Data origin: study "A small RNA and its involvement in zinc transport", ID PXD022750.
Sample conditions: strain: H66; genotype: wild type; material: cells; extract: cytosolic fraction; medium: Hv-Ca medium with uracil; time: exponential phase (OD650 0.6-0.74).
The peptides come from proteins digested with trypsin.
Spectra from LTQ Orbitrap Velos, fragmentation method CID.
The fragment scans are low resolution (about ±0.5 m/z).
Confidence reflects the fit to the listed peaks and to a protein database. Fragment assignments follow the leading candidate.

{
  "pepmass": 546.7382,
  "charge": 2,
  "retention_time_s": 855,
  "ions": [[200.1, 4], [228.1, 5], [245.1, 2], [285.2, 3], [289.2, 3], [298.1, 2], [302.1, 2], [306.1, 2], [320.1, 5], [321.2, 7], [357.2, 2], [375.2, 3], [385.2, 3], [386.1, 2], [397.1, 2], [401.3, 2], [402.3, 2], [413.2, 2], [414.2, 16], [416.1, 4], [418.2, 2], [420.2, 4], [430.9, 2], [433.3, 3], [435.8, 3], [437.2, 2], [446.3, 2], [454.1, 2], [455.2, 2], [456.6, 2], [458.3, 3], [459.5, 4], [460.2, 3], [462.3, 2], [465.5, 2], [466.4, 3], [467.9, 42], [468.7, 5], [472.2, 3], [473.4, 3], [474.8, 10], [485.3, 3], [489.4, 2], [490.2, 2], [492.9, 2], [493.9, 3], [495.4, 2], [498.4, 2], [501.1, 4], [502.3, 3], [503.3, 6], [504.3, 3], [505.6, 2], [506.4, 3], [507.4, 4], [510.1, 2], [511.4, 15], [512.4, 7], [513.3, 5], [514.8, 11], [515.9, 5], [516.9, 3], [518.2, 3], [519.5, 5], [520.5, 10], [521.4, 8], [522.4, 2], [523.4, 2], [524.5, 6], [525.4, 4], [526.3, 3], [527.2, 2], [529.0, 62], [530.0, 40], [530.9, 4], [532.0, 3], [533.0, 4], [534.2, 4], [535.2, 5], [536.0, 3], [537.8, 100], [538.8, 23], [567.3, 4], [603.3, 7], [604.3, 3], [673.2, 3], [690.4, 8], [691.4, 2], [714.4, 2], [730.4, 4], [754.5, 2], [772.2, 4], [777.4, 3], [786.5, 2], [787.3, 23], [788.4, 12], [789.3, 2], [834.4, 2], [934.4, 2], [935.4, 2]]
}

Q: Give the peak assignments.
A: 321.2 y(3) +SSK, 420.2 y(4) +V, 567.3 y(5) +M[Oxidation], 730.4 y(6) +Y, 787.3 y(7) +G, 934.4 y(8) +M[Oxidation], 467.9 y(8)^2+, 511.4 y(9)^2+ +S, 306.1 b(3) +ASM[Oxidation], 673.2 b(6) +GYM[Oxidation], 772.2 b(7) +V, 402.3 y(4)-H2O, 537.8 p-H2O^2+, 788.4 y(7) isotope

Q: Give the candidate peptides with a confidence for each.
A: ASM[Oxidation]GYM[Oxidation]VSSK (99%)

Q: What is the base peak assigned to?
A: The peak at m/z 537.8 comes from p-H2O^2+, that is, the whole peptide after loss of water.

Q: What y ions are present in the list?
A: y3, y4, y5, y6, y7, y8 and y9.

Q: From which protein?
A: Proteasome subunit beta (psmB, D4GYZ1), residues 69 to 78.